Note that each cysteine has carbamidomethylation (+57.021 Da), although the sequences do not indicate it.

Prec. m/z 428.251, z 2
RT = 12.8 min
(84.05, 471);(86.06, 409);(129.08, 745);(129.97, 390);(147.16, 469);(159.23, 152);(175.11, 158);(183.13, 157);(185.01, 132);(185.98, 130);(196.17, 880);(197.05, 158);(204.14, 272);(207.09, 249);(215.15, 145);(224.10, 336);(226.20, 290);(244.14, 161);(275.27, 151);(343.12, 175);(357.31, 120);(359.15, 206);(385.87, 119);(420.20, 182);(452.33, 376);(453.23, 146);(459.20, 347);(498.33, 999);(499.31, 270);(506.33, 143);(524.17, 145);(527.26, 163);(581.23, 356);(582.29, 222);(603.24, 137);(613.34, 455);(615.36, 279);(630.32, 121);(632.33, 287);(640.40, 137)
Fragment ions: y1-H2O (129.08), y1 (147.16), b2 (226.20), y2 (275.27), b4 (452.33), b4 M+1 (453.23), b5 (581.23), y5 (630.32)
Possible peptides:
* KPEPEKK (prob. 65%)
* IEQQLPK (prob. 15%)
The evidence is split between these peptides.
Measured neutral mass: 854.487 Da

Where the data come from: Taxon: Homo sapiens. For digestion, trypsin was used. Instrument = Orbitrap Eclipse; fragmentation = HCD. Fragment tolerance: 0.5 m/z.